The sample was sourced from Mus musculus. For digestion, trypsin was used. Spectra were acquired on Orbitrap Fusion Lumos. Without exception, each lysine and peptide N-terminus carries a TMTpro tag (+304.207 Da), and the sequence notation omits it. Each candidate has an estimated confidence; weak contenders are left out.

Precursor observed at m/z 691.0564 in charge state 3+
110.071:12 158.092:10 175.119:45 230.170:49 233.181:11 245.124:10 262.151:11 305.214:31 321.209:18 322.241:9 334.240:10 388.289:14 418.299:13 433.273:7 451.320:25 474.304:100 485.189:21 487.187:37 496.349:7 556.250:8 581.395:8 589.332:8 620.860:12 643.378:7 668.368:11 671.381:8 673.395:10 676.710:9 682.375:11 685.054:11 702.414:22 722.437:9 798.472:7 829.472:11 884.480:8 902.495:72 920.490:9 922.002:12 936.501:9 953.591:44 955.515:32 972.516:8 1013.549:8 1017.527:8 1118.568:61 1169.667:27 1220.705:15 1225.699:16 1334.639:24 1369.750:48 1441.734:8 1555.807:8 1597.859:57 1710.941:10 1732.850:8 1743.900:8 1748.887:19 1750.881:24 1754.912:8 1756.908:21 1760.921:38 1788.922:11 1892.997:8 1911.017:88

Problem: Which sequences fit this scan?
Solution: KTDTDAELDLVSR
P(correct): 0.99

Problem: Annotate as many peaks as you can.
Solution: 158.09 [y1-NH3], 175.12 [y1], 245.12 [y2-NH3], 262.15 [y2], 305.21 [intact tag], 474.30 [y4], 589.33 [y5], 620.86 [b6++], 685.05 [parent-H2O+++], 702.41 [y6], 884.48 [y8-H2O], 902.50 [y8], 953.59 [b3], 1017.53 [y9], 1118.57 [y10], 1169.67 [b5], 1334.64 [y12], 1369.75 [b7], 1597.86 [b9], 1710.94 [b10]

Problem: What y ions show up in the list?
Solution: y1, y2, y4, y5, y6, y8, y9, y10 and y12.

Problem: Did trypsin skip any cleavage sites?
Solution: Yes: after K1 (1 in all).

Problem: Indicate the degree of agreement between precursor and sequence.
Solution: Calculated m/z 691.0557 implies an error of +1.0 ppm.